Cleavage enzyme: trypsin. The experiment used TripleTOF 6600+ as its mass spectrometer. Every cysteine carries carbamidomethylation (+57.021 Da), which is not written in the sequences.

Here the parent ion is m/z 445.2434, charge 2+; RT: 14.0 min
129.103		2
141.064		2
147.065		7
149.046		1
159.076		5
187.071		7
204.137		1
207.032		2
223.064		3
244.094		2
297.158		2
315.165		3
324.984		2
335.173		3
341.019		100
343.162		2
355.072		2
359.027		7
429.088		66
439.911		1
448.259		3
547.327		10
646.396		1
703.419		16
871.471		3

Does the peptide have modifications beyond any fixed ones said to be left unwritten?
No, there is none to report.

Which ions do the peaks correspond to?
m/z 129.103: y1-H2O
m/z 159.076: a2
m/z 187.071: b2
m/z 204.137: y2
m/z 244.094: b3
m/z 315.165: a4
m/z 335.173: y3
m/z 343.162: b4
m/z 448.259: y4
m/z 547.327: y5
m/z 646.396: y6
m/z 703.419: y7

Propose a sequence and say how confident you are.
GEGVVLMGK
Posterior probability: 99%